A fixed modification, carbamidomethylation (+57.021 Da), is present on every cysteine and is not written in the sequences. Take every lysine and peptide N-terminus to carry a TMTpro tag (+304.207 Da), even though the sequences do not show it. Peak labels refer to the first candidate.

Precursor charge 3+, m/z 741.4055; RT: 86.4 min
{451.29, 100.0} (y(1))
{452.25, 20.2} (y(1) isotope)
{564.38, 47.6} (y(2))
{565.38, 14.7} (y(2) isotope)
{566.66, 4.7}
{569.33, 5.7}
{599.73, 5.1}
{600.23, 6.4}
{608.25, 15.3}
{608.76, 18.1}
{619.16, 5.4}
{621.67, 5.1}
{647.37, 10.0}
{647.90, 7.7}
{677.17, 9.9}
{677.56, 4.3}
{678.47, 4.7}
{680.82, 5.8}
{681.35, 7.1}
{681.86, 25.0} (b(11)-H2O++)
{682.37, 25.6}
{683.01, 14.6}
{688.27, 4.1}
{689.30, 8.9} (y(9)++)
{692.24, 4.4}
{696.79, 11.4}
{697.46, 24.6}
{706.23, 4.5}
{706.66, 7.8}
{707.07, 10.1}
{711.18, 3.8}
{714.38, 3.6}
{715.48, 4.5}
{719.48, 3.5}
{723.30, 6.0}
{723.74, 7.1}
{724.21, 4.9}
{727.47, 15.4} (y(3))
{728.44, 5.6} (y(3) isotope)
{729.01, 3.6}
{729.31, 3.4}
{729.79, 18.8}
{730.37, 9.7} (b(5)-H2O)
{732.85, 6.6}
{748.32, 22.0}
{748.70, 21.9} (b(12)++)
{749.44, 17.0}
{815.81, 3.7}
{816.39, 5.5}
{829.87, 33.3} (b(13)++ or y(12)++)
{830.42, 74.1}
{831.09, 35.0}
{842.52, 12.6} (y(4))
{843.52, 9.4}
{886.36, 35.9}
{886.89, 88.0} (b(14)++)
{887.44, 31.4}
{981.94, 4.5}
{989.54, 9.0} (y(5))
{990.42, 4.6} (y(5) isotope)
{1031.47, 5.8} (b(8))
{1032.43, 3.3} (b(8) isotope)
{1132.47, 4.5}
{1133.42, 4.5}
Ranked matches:
1) AGMIAPDATTFDYIK, probability 0.99
Modified residues: only the fixed ones; Elemental formula: C89[13C]14H162N18[15N]4O29S; Calculated monoisotopic mass: 2221.1950 Da; Matched intensity: 44%; Cleavages seen: 7 of 14; Protein match: 3-isopropylmalate dehydratase large subunit (leuC, A0A291QGR0); Residues: 230-244; Organism: Streptomyces formicae; Order not shown by the fragments: A1-P6, D7-A8

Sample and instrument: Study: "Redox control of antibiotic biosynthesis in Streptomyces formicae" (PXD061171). Source organism: Streptomyces formicae. Conditions of this sample: material: whole-cell biomass; medium: SFM agar; time: 5 days growth. Proteins were proteolysed with trypsin. The instrument in this experiment was Orbitrap Eclipse; ions were fragmented by CID. The fragment scans are low resolution (about ±0.5 m/z).